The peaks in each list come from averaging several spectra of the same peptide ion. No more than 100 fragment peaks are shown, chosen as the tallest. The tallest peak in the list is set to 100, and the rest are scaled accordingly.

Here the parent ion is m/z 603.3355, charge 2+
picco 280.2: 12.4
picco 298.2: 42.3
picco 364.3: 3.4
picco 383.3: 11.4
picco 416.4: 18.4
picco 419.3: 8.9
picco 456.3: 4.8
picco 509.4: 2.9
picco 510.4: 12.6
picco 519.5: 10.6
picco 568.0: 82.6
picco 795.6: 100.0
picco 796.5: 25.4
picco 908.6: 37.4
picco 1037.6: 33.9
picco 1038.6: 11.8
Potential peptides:
1. APELHLEIQR, probability 99%
Modifications: none
Theoretical neutral mass: 1204.6564 Da
Intensity explained: 95%
Order not fixed by the main ion series: H5-E7, I8-R10
Peaks accounted for:
- b3-H2O, 280.2
- b3, 298.2
- a4, 383.3
- y3, 416.4
- y8-H2O²⁺, 510.4
- y8²⁺, 519.5
- y9²⁺, 568.0
- y6, 795.6
- y6+i, 796.5
- y7, 908.6
- y8, 1037.6
- y8+i, 1038.6

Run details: Source species: Zea mays. Fragment ions were generated by HCD. Fragment tolerance: 0.5 m/z.